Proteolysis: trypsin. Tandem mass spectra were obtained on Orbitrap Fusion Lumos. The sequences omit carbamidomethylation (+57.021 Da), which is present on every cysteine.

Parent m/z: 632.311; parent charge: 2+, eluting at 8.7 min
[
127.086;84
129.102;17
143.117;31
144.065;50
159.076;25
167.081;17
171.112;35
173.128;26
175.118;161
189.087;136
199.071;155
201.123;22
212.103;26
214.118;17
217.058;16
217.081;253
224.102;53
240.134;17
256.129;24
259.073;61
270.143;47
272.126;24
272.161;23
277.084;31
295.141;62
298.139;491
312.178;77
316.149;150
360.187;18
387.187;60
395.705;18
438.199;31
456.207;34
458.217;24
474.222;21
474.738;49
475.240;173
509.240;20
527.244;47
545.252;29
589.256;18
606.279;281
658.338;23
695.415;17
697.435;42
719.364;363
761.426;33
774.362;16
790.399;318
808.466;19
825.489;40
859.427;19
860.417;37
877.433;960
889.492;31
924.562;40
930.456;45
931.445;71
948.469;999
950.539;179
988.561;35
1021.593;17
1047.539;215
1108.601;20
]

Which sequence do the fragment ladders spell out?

The neutral mass is 1262.607 Da for the 2+ precursor at m/z 632.311.

From a start of water plus a proton (19.018), the y ions read from the C-terminal end:
y1 175.118: +156.100 = R
y2 312.178: +137.060 = H
y3 475.240: +163.062 = Y
y4 606.279: +131.039 = M
y5 719.364: +113.085 = L/I
y6 790.399: +71.035 = A
y7 877.433: +87.034 = S
y8 948.469: +71.036 = A
y9 1047.539: +99.070 = V
Spacing between the final y ion and MH+: 216.08 = a gap that could be D + T, or E + S

We read the b series from the N-terminus, starting from a proton (1.007):
b2 217.081: +216.074 = a gap that could be D + T, or E + S
b3 316.149: +99.068 = V
b4 387.187: +71.038 = A
b5 474.222: +87.035 = S
b6 545.252: +71.030 = A
b7 658.338: +113.086 = L/I

That gives [gap 216.074]VASALMYHR; these steps do not settle the rest. Read L as L or I.

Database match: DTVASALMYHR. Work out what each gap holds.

DT accounts for the 216.074 gap (calc. 216.075).
The whole peptide comes to 1262.608 Da, against 1262.607 measured.

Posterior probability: 99%
Peak labels: 948.469 (y8); 877.433 (y7); 298.139 (b3-H2O); 719.364 (y5); 790.399 (y6); 606.279 (y4); 217.081 (b2); 1047.539 (y9); 475.240 (y3); 175.118 (y1); 199.071 (b2-H2O); 316.149 (b3); 189.087 (a2); 312.178 (y2); 931.445 (y8-NH3); 387.187 (b4); 474.738 (y8 2+); 527.244 (b6-H2O); 930.456 (y8-H2O); 171.112 (internal-VA); 456.207 (b5-H2O); 143.117 (internal-VA-CO); 545.252 (b6); 173.128 (internal-TV-CO); 159.076 (internal-AS); 458.217 (y3-NH3); 658.338 (b7); 272.161 (internal-TVA); 201.123 (internal-TV); 474.222 (b5); 859.427 (y7-H2O); 360.187 (y5 2+); 589.256 (y4-NH3); 395.705 (y6 2+)